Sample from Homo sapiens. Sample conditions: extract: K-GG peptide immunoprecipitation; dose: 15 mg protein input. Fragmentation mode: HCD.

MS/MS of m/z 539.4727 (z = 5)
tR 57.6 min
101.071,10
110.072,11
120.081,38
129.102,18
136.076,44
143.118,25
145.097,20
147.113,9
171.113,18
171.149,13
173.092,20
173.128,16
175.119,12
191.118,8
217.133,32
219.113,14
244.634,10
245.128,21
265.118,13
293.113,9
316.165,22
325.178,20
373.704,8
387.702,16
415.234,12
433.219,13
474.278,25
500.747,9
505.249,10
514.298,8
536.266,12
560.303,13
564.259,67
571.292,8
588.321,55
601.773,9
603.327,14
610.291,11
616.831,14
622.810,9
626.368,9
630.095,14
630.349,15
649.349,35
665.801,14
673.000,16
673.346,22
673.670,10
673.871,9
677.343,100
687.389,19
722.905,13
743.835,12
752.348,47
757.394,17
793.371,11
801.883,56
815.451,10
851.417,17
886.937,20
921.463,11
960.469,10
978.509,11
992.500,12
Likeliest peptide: FREMIPFAVVGSDHEYQVN(deam)GKRI
Chance of being right: 75%
Could also be: FREMIPFAVVGSDHEYQ(deam)VNGKRI (15%)
The peaks do not settle the modification site.
Source protein: Septin-9 (SEPTIN9, Q9UHD8)
Location: 491-513
Protein's organism: Homo sapiens
Measured neutral mass: 2692.327 Da
Labelled peaks (first sequence): 101.071 (Q immonium); 110.072 (H immonium); 120.081 (F immonium); 136.076 (Y immonium); 316.165 (PFA internal); 387.702 (b6++); 415.234 (PFAV internal); 433.219 (b3); 514.298 (PFAVV internal); 536.266 (a4); 564.259 (b4); 649.349 (a5); 673.000 (y18+++); 677.343 (b5); 793.371 (y14-NH3++); 886.937 (y16++); 921.463 (b7); 992.500 (b8)